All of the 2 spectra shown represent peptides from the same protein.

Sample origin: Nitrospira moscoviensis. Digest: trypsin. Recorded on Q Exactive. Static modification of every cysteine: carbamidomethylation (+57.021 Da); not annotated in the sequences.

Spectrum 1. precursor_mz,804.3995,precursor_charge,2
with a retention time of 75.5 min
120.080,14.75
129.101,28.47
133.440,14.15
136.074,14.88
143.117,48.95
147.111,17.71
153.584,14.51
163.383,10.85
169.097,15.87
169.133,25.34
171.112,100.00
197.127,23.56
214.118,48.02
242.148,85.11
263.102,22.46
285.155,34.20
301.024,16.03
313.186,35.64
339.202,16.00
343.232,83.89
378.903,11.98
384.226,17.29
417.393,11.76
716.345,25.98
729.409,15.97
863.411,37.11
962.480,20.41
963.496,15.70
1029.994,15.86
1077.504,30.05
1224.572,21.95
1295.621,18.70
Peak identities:
147.11 y1
343.23 y3
716.35 y6
863.41 y7
962.48 y8
1077.50 y9
1224.57 y10
1295.62 y11
171.11 b2
242.15 b3
313.19 b4
384.23 b5
129.10 y1-H2O
143.12 a2
169.13 int(PV-CO)
197.13 int(PV)
214.12 int(AAA)
263.10 int(FD)
285.16 int(AAAA)
120.08 immonium F
Suggested sequence: VAAAAFDVFDEEPVK
Confidence in the match: high

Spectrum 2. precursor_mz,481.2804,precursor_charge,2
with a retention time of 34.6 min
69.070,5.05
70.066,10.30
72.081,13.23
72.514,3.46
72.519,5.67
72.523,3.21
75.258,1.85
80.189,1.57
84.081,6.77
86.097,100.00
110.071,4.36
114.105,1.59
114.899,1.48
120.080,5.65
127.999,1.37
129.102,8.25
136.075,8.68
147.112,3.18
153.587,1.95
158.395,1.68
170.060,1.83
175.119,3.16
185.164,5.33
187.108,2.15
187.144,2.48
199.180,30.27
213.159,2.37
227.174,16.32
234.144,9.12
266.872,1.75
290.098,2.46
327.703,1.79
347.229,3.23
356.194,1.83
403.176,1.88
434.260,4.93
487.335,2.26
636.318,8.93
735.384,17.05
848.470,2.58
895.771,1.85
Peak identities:
147.11 y1
234.14 y2
347.23 y3
434.26 y4
636.32 y6
735.38 y7
848.47 y8
227.17 b2
129.10 y1-H2O
199.18 a2
185.16 int(LV-CO)
187.11 int(VS)
213.16 int(LV)
290.10 int(SDS)
72.08 immonium V
84.08 immonium K-NH3
86.10 immonium L/I
Suggested sequence: ILVSDSLSK
Confidence in the match: high

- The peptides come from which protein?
  D-3-phosphoglycerate dehydrogenase (serA, A0A0K2GHQ9).

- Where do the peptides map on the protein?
  ILVSDSLSK (7-15), VAAAAFDVFDEEPVK (252-266).

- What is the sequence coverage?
  24 of 531 residues covered (5%).